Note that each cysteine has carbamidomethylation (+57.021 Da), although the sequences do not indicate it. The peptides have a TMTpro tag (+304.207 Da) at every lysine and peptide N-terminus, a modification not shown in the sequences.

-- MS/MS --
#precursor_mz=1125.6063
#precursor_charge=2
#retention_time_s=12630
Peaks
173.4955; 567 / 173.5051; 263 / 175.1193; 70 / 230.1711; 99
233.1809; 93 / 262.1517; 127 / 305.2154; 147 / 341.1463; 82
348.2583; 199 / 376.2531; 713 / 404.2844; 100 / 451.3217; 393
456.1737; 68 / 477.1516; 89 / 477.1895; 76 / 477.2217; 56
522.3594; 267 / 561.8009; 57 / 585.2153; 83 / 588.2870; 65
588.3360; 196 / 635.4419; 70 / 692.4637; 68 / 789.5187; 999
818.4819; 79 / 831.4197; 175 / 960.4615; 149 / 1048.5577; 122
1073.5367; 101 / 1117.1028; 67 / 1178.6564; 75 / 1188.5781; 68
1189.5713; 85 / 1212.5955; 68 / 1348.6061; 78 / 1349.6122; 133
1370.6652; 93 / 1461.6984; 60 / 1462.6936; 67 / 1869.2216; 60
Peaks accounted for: y1 +K at 451.32, y2 +A at 522.36, y3 +L at 635.44, y4 +G at 692.46, y5 +P at 789.52, b1 +A at 376.25, b3 +PD at 588.34, b5 +QD at 831.42, b6 +E at 960.46, b7 +I at 1073.54, b8 +D at 1188.58, b9 +C at 1348.61, b10 +L at 1461.70, a1 at 348.26, prec-NH3++ at 1117.10, internal PDQ at 341.15, internal PDQD at 456.17, internal PDQDE at 585.22, tag ion at 305.22, b8 iso1 at 1189.57, b10 iso1 at 1462.69
Plausible peptides:
1. APDQDEIDCLPGLAK: 99%
PTMs: only the fixed ones; Chemical formula: C85[13C]14H162N20[15N]4O32S; Theoretical neutral mass: 2249.1859 Da; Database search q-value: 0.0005; Peptide ends: one end was not made by the enzyme

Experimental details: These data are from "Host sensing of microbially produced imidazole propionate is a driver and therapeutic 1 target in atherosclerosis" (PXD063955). The sample was sourced from Mus musculus. Peptides were generated by digestion with trypsin. The measurements used Orbitrap Fusion as the mass spectrometer and HCD for fragmentation.